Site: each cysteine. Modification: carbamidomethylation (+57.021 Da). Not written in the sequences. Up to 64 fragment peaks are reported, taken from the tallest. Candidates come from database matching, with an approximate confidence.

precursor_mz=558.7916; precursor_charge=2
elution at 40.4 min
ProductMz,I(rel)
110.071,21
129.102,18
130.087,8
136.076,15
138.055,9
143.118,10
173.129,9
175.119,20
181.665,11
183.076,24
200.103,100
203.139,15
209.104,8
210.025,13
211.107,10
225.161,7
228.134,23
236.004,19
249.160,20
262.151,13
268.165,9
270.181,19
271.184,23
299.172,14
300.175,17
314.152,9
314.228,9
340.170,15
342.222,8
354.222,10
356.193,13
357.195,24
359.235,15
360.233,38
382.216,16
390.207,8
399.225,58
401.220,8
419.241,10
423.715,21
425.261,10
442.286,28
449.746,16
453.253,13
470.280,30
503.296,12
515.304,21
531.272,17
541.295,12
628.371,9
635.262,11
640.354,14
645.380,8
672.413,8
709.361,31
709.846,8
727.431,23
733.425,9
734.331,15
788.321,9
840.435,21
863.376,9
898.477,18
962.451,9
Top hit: YLAEHIAGSR
Confidence: near certain, 99%
Lower-ranked matches: none found
Mods: none | Calculated monoisotopic mass: 1115.5724 Da | Matched intensity: 16% | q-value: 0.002 | From protein: Bifunctional lipase/adenylate cyclase LipJ (lipJ, O07732) | Location: 246-255 | Taxon: Mycobacterium tuberculosis | Precursor neutral mass: 1115.569 Da | Order not fixed by the main ion series: Y1-L2, A3-E4, A7-G8
Labelled peaks:
y1	175.119
y2	262.151
y4	390.207
y5	503.296
y6	640.354
y8	840.435
b6-H2O	709.361
a2	249.160
imm. H	110.071
imm. Y	136.076

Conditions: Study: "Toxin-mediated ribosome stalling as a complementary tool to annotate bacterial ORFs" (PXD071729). The analysed material came from Mycobacterium tuberculosis H37Rv. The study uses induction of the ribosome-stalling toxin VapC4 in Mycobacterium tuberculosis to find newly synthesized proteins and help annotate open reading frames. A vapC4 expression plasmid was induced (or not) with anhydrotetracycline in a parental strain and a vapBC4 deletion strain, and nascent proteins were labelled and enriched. Proteins were cut into peptides with trypsin. For these measurements the instrument was Orbitrap Eclipse.